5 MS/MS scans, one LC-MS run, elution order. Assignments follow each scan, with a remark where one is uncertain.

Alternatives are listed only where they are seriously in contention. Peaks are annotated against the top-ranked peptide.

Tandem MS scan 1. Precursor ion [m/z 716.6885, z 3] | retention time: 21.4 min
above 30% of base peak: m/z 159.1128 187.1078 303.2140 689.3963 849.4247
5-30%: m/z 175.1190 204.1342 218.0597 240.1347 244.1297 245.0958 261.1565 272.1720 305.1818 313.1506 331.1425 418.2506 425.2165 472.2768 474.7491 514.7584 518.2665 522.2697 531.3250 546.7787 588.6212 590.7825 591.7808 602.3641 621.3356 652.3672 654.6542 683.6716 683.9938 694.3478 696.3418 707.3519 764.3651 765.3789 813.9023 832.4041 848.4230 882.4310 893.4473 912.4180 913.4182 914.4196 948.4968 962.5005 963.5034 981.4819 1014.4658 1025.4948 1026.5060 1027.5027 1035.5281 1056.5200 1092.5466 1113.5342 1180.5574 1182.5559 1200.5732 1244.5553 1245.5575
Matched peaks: 159.1128 (a2), 175.1190 (y1), 187.1078 (b2), 244.1297 (internal DK), 303.2140 (y2), 425.2165 (y7²⁺), 474.7491 (y8²⁺), 518.2665 (y9²⁺), 522.2697 (b5), 531.3250 (y4), 546.7787 (y10²⁺), 591.7808 (b13-H2O²⁺), 602.3641 (y5), 621.3356 (b6), 654.6542 (y19³⁺), 689.3963 (y6), 764.3651 (y15²⁺), 813.9023 (y16²⁺), 832.4041 (y7-NH3), 849.4247 (y7), 882.4310 (y17²⁺), 893.4473 (b10), 914.4196 (b19-H2O²⁺), 948.4968 (y8), 981.4819 (y19²⁺), 1035.5281 (y9), 1056.5200 (b11), 1092.5466 (y10), 1113.5342 (b12), 1182.5559 (b13-H2O), 1200.5732 (b13)
Interpretation: VSPTHVGSGAYGSVC(+57.02)SAIDKR
Posterior probability: 99%
Precursor error: +0.3 ppm
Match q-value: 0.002

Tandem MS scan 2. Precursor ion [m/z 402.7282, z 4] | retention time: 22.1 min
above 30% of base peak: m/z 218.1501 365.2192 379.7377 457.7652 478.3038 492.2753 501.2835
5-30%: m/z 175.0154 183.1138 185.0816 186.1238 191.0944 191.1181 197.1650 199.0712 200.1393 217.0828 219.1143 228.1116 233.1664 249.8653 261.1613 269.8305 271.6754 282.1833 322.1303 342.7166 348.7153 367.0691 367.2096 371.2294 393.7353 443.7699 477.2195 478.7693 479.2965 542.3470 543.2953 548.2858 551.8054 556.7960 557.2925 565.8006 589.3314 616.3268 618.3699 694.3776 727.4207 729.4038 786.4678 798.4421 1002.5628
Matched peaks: 183.1138 (y3²⁺), 191.1181 (internal FA-CO), 199.0712 (internal SE-H2O), 200.1393 (y2-H2O), 217.0828 (internal SE), 218.1501 (y2), 219.1143 (internal FA), 233.1664 (internal IF-CO), 261.1613 (internal IF), 271.6754 (b4²⁺), 282.1833 (b2-NH3), 365.2192 (y3), 393.7353 (b6²⁺), 457.7652 (b7²⁺), 478.3038 (y4), 492.2753 (b8-H2O²⁺), 501.2835 (b8²⁺), 542.3470 (b4), 556.7960 (b9-H2O²⁺), 557.2925 (b9-NH3²⁺), 565.8006 (b9²⁺), 589.3314 (y5-H2O), 694.3776 (y6), 786.4678 (b6)
Interpretation: K(+57.02)LSRPFQSEIFAK
Posterior probability: 55%
Could also be: (+57.02)-KLSRPFQSEIFAK [30%]
Localization is not certain.

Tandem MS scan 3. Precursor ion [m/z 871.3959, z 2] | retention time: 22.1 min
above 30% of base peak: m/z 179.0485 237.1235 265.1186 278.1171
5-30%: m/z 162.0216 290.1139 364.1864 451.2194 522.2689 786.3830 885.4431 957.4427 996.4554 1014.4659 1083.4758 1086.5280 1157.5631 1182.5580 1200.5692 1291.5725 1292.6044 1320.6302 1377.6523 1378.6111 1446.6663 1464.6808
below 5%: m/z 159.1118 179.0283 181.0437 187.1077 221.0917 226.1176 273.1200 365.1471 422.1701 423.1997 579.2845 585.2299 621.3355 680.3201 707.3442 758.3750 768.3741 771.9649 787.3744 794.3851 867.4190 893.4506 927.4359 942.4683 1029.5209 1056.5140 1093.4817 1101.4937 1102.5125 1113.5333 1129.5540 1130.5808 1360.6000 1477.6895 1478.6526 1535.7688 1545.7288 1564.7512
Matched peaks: 159.1118 (internal VS-CO), 179.0485 (y1), 187.1077 (internal VS), 221.0917 (internal YG), 237.1235 (a2), 265.1186 (b2), 273.1200 (internal GSGA), 278.1171 (y2), 364.1864 (b3), 365.1471 (y3), 422.1701 (y4), 423.1997 (internal SPTH), 451.2194 (b4), 579.2845 (b12²⁺), 585.2299 (y5), 680.3201 (b14-H2O²⁺), 768.3741 (b7-H2O), 786.3830 (b7), 885.4431 (b8), 942.4683 (b9), 1086.5280 (b11), 1093.4817 (y11), 1157.5631 (b12), 1291.5725 (y13), 1320.6302 (b13), 1360.6000 (y14-H2O), 1377.6523 (b14), 1378.6111 (y14), 1446.6663 (b15-H2O), 1464.6808 (b15), 1477.6895 (y15), 1545.7288 (b16-H2O)
Interpretation: TYVSPTHVGSGAYGSVC(+57.02)
Posterior probability: 99%
Precursor error: -0.3 ppm
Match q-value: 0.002

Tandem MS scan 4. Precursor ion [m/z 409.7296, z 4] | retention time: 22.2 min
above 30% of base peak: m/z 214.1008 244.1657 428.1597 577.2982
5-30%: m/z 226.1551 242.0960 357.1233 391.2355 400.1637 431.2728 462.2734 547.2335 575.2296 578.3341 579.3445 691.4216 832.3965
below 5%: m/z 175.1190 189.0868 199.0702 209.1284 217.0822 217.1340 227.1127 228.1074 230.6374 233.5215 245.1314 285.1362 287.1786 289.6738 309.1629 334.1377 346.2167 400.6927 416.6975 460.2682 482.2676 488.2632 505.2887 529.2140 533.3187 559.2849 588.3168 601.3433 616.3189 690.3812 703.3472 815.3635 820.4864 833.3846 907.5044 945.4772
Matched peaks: 175.1190 (y1), 289.6738 (y4²⁺), 346.2167 (y5²⁺), 431.2728 (y3), 578.3341 (y4), 601.3433 (b5), 691.4216 (y5), 907.5044 (y7), 945.4772 (b8)
Interpretation: LSRPFQSEIFAK(+57.02)R
Posterior probability: 40%
Could also be: something else [60%]

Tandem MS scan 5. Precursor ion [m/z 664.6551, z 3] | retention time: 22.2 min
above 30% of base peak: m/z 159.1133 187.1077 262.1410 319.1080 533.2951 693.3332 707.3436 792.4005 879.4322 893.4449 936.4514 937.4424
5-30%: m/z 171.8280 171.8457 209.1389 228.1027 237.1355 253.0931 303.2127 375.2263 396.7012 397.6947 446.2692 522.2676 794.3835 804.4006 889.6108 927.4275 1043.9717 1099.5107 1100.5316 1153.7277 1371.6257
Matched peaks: 159.1133 (a2), 187.1077 (b2), 209.1389 (internal HV-CO), 237.1355 (internal HV), 262.1410 (y2), 319.1080 (internal C(+57.02)SA), 375.2263 (y3), 396.7012 (y7²⁺), 446.2692 (y4), 522.2676 (b5), 533.2951 (y5), 693.3332 (y6), 792.4005 (y7), 804.4006 (b9-H2O), 879.4322 (y8), 893.4449 (b10), 936.4514 (y9), 1099.5107 (y10), 1371.6257 (y14)
Interpretation: VSPTHVGSGAYGSVC(+57.02)SAIDK
Posterior probability: 99%
Precursor error: +0.8 ppm
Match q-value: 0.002

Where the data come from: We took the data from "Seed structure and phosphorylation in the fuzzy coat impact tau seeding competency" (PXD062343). Source organism: Homo sapiens. The study asks how tau filament core structure and phosphorylation of the disordered fuzzy coat affect tau seeding in primary neurons and mice. For the proteomics part, tau was phosphorylated in vitro with single kinases (CK1 delta, GSK3 beta, SAPK4) or a combination of all three. Excised gel bands were analysed by LC-MS/MS to map phosphorylation sites against untreated tau, with one run per treatment. Experimental condition: treatment: SAPK4 (MAPK13) kinase. Proteins were cut into peptides with trypsin. Tandem mass spectra were obtained on Orbitrap Exploris 480 by means of HCD fragmentation.